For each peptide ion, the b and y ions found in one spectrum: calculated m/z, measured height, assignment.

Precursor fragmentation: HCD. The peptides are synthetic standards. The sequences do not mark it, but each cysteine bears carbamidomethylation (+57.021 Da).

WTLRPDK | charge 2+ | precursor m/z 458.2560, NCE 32
147.113(0.13) y1
262.140(0.04) y2
288.134(0.08) b2
314.692(0.01) y5 2+
359.193(0.12) y3
365.216(0.04) y6 2+
515.294(0.10) y4
557.319(0.06) b4
628.378(0.64) y5
729.425(1.00) y6
769.399(0.17) b6

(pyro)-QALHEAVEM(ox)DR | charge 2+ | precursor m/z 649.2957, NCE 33
175.119(0.44) y1
290.146(0.07) y2
433.219(1.00) b4
437.181(0.07) y3
501.719(0.79) y8 2+
558.261(0.08) y9 2+
562.262(0.81) b5
566.224(0.24) y4
633.299(0.47) b6
665.292(0.28) y5
732.367(0.23) b7
736.329(0.77) y6
861.410(0.12) b8
865.372(0.72) y7
1002.431(0.09) y8
1008.445(0.02) b9
1123.472(0.05) b10

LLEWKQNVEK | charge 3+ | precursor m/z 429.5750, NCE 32
147.113(0.76) y1
227.175(0.45) b2
276.155(0.47) y2
356.218(0.04) b3
373.214(0.22) y6 2+
375.224(0.18) y3
466.253(0.67) y7 2+
489.267(0.47) y4
530.775(0.17) y8 2+
587.317(0.44) y9 2+
617.325(0.90) y5
745.420(1.00) y6
931.500(0.50) y7
1060.542(0.09) y8

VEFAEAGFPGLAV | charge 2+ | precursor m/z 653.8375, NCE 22
118.086(0.11) y1
189.123(0.49) y2
229.118(0.15) b2
302.207(0.03) y3
359.229(0.01) y4
376.187(0.07) b3
447.224(0.06) b4
456.282(1.00) y5
576.266(0.18) b5
603.350(0.06) y6
647.304(0.12) b6
660.372(0.07) y7
704.325(0.10) b7
731.409(0.14) y8
851.393(0.54) b8
860.451(0.03) y9
931.488(0.02) y10
1005.468(0.29) b10
1078.557(0.02) y11
1118.552(0.28) b11
1189.589(0.09) b12

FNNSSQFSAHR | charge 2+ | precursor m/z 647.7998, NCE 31
175.119(0.39) y1
262.119(0.78) b2
312.178(0.28) y2
376.162(0.17) b3
383.215(0.23) y3
416.707(0.03) y7 2+
460.223(0.04) y8 2+
463.194(0.10) b4
470.247(0.59) y4
517.244(0.24) y9 2+
574.266(0.35) y10 2+
617.315(0.78) y5
745.374(0.56) y6
832.406(1.00) y7
919.438(0.80) y8
1033.481(0.96) y9
1120.481(0.03) b10
1147.524(0.11) y10